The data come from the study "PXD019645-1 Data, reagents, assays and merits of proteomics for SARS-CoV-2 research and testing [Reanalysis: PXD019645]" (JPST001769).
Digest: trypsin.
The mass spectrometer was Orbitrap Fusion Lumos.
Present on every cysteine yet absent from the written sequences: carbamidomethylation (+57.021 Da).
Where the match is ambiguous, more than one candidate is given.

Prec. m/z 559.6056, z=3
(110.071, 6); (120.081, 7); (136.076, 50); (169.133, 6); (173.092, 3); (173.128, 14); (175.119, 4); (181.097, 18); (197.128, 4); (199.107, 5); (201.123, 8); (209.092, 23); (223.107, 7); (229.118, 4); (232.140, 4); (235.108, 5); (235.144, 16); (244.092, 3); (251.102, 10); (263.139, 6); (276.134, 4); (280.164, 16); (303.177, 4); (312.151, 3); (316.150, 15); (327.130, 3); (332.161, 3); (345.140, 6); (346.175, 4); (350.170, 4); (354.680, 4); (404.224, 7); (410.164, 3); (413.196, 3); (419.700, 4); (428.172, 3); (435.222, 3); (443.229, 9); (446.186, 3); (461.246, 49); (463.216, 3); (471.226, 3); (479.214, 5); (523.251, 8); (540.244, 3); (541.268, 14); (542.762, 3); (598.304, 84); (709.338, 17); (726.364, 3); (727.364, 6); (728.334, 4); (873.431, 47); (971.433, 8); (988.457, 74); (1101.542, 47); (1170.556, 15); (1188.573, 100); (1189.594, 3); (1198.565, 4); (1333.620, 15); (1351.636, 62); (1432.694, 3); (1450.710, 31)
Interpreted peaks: 110.07: immonium H; 120.08: immonium F; 136.08: immonium Y; 169.13: int. PV-CO; 173.09: int. TA; 173.13: int. SL-CO; 175.12: y1; 197.13: int. PV; 199.11: a2; 201.12: int. SL; 209.09: b2-H2O; 223.11: int. YS-CO; 229.12: int. LD; 232.14: y2; 235.14: int. VY-CO; 251.10: int. YS; 263.14: int. VY; 276.13: int. FQ; 303.18: y3; 316.15: int. SLD; 332.16: int. VYS-H2O; 350.17: int. VYS; 354.68: y7-H2O++; 404.22: y4; 461.25: y5; 463.22: int. SLDF; 471.23: b4-H2O; 479.21: int. YSLD; 542.76: y10-NH3++; 598.30: y6; 709.34: y7-NH3; 726.36: y7; 873.43: y8; 971.43: y9-NH3; 988.46: y9; 1101.54: y10; 1170.56: y11-H2O; 1188.57: y11; 1333.62: y12-H2O; 1351.64: y12; 1432.69: y13-H2O; 1450.71: y13
Proposed sequence: EPVYSLDFQHGTAGR (99%)
Matched intensity: 86%
Bonds covered: 13 of 14
Stretches of unproven order: E1-P2